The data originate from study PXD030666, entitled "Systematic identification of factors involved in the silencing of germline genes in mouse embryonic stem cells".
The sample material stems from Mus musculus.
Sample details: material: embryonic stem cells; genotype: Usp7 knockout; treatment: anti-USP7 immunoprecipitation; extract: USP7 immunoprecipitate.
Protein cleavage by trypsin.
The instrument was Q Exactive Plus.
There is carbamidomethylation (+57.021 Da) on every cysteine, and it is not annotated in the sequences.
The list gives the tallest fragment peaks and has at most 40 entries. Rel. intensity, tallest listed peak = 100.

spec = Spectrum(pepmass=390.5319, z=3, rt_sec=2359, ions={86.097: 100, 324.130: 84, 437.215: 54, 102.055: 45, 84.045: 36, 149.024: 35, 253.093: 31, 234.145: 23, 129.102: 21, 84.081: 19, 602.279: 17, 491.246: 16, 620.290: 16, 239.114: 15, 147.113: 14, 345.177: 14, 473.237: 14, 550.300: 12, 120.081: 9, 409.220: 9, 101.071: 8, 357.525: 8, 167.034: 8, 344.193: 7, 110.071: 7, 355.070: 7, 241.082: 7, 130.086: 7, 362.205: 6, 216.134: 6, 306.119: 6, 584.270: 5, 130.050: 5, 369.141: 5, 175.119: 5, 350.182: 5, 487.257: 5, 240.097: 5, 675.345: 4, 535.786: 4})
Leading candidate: DHALLEEQSK [0.99]
Mods: none | Formula: C49H80N14O19 | Calculated mass: 1168.5724 Da | Explained intensity: 81% | Backbone bonds with an ion: 8 of 9 | Source protein: Alpha-actinin-4 (Actn4, P57780) | Residues: 635-644 | Taxon: Mus musculus | Order taken from the database: D1-H2
Identified fragments: y1 +K 147.113, y2 +S 234.145, y3 +Q 362.205, y4 +E 491.246, y5 +E 620.290, b2 +DH 253.093, b3 +A 324.130, b4 +L 437.215, b5 +L 550.300, y1-18 129.102, y1-17 130.086, y2-18 216.134, y3-18 344.193, y3-17 345.177, y4-18 473.237, y5-18 602.279, b3-18 306.119, a4 409.220, E-18 immonium 84.045, K-17 immonium 84.081, L/I immonium 86.097, Q immonium 101.071, E immonium 102.055, H immonium 110.071